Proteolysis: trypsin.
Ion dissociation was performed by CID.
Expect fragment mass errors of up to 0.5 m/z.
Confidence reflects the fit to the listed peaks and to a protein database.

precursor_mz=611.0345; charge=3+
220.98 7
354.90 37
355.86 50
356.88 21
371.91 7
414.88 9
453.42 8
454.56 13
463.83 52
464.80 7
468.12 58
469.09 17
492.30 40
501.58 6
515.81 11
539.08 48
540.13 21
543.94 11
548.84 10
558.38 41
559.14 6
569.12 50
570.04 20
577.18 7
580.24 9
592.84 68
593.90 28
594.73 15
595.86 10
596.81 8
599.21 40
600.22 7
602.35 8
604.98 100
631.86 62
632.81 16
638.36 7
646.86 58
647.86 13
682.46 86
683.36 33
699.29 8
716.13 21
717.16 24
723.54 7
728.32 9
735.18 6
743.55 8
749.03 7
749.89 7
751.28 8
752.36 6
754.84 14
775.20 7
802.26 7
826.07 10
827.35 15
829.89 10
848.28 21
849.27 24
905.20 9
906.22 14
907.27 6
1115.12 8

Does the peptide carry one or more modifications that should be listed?
No, there is none to report.

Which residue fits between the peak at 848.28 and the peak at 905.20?
Taking the difference yields 56.92, in agreement with glycine (G), residue mass 57.02.

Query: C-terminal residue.
It is arginine (R).

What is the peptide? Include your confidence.
PLTQVPLVGPLFTPPVR
Confidence in the match: secure, 99%

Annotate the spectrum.
mz,ion
453.42,b9++
454.56,y8-H2O++
463.83,y8++
468.12,y4
469.09,y4 iso1
492.30,y9++
501.58,b10++
539.08,b5
540.13,b5 iso1
558.38,b11++
569.12,y5
570.04,y5 iso1
604.98,p-H2O+++
631.86,b12++
646.86,y12++
682.46,b13++
716.13,y6
751.28,y14-H2O++
848.28,b8
905.20,b9

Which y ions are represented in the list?
y4, y5, y6, y8, y9 and y12.

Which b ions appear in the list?
b5, b8, b9, b10, b11, b12 and b13.

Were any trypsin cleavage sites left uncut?
No site was missed.